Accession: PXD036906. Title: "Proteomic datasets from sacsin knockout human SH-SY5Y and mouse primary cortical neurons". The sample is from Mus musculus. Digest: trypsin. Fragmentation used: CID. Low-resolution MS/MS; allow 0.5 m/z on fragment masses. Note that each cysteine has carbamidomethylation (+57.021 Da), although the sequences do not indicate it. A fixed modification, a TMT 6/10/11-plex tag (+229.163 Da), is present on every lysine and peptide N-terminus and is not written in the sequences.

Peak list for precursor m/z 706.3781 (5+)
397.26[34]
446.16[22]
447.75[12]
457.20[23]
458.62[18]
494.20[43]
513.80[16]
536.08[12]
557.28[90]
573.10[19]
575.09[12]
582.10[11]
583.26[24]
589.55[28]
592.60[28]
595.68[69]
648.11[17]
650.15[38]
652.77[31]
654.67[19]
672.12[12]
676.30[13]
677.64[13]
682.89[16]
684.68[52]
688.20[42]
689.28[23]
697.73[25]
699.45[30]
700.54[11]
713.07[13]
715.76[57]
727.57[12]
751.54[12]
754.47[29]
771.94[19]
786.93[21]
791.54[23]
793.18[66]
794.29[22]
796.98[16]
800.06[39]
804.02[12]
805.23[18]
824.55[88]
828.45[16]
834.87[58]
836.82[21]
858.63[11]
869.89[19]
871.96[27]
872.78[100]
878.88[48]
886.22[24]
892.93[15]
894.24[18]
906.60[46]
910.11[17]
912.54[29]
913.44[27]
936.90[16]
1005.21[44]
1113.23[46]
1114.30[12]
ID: TEIVQLLLQHMAHPDAATTNGYTPLHISAR 0.99
Theoretical neutral mass: 3526.8558 Da | Intensity explained: 34% | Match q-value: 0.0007 | Organism: Mus musculus | Neutral mass: 3526.854 Da | Stretches of unproven order: T1-I3, Q5-L7, L8-A12, P14-D15, T18-G21, P24-L25, I27-R30
Identified fragments: 824.55 = b21+++, 595.68 = y17+++, 793.18 = y7, 834.87 = y23+++, 715.76 = y13++, 878.88 = b22+++, 397.26 = y7++, 652.77 = b15+++, 583.26 = y5, 446.16 = y4, 794.29 = y7 isotope, 786.93 = y15++, 573.10 = b3, 894.24 = y8, 892.93 = y17++, 804.02 = b12++, 447.75 = y8++, 672.12 = b4